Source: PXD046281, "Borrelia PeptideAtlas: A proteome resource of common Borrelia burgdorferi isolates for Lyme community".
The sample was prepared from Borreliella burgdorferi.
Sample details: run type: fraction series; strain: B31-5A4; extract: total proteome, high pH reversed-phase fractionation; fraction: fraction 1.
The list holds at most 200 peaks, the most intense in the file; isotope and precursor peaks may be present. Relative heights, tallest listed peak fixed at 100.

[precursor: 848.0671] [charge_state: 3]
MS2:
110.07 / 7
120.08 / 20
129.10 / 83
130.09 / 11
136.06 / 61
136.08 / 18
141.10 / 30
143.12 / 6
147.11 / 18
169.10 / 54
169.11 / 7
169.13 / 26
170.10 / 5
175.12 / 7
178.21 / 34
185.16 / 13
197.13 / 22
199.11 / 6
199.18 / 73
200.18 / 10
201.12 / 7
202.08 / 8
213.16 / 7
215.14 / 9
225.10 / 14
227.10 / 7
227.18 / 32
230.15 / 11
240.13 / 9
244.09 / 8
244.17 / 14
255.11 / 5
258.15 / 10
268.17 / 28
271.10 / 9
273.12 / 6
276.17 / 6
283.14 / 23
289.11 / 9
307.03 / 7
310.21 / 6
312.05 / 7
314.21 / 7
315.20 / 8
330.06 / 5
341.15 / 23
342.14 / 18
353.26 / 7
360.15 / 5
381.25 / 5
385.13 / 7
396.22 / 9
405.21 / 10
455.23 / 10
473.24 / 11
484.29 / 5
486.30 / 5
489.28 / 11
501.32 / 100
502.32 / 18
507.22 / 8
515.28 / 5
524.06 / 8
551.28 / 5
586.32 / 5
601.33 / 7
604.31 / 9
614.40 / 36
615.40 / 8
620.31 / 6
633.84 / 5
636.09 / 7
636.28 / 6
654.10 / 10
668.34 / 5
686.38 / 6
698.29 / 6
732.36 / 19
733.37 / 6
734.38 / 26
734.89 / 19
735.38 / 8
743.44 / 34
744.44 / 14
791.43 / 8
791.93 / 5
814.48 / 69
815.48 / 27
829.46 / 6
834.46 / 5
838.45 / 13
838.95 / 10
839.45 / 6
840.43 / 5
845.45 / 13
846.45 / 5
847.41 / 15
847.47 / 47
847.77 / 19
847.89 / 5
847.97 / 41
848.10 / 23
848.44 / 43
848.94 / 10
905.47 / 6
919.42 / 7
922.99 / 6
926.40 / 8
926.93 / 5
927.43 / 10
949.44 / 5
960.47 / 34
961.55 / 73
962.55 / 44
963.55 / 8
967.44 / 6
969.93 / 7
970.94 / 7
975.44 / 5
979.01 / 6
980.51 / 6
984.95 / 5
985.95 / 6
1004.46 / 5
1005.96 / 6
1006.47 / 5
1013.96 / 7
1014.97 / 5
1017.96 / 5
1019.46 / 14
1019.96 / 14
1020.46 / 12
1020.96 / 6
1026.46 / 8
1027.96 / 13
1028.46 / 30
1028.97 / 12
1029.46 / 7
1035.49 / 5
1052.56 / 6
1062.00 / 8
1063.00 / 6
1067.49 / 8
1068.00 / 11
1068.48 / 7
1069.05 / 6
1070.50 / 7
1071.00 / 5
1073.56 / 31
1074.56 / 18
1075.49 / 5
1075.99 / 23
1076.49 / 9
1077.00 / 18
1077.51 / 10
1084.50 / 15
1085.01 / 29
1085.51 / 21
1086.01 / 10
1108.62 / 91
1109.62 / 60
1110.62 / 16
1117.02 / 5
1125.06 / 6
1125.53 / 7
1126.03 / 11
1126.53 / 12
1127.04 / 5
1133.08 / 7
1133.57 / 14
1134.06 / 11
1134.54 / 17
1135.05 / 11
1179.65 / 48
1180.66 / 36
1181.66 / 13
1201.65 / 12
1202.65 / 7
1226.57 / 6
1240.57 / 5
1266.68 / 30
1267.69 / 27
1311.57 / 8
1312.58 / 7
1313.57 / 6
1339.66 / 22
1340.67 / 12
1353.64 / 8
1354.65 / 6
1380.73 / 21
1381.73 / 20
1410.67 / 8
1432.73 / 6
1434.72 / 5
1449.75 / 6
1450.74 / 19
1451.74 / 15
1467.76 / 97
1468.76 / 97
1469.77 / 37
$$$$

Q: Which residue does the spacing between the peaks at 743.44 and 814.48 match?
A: A difference of 71.04 is observed; it matches alanine (A), residue mass 71.04.

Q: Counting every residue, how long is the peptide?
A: A total of 21 residues.

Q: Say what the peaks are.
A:
| m/z | ion |
|---|---|
| 120.08 | immonium F |
| 129.10 | y1-H2O |
| 130.09 | y1-NH3 |
| 147.11 | y1 |
| 244.09 | b2 |
| 484.29 | y4-NH3 |
| 501.32 | y4 |
| 502.32 | y4 M+1 |
| 614.40 | y5 |
| 615.40 | y5 M+1 |
| 743.44 | y6 |
| 744.44 | y6 M+1 |
| 814.48 | y7 |
| 815.48 | y7 M+1 |
| 927.43 | y15++ |
| 961.55 | y8 |
| 962.55 | y8 M+1 |
| 963.55 | y8 M+2 |
| 1108.62 | y9 |
| 1109.62 | y9 M+1 |
| 1110.62 | y9 M+2 |
| 1179.65 | y10 |
| 1180.66 | y10 M+1 |
| 1181.66 | y10 M+2 |

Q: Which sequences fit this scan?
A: DQM[Oxidation]GLKIIS[Phospho]NS[Phospho]AFFAEIPTRK (0.99)